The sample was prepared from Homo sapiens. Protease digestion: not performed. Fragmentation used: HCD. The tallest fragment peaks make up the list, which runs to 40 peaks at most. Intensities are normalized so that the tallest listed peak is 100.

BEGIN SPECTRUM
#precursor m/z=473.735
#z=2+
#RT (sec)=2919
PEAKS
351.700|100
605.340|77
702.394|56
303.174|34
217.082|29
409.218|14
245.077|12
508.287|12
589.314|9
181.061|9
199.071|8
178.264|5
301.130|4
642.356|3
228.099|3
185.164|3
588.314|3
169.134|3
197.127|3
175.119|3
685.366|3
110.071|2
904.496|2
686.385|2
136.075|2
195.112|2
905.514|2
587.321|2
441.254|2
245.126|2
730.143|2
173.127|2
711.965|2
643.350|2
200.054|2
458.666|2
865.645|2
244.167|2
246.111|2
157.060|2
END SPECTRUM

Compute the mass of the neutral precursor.
M = (m/z − 1.00728) × 2 = 945.455 Da.

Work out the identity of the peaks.
y1 (175.119) | y3 (409.218) | y4 (508.287) | y5 (605.340) | y5^2+ (303.174) | y6 (702.394) | y6^2+ (351.700) | b2 (245.077) | y2-NH3 (245.126) | y5-NH3 (588.314) | y6-NH3 (685.366) | a2 (217.082) | PV-CO internal (169.134) | PP internal (195.112) | PV internal (197.127)

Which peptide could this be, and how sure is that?
DEPPVFSR
Reliability: 99%

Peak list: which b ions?
b2.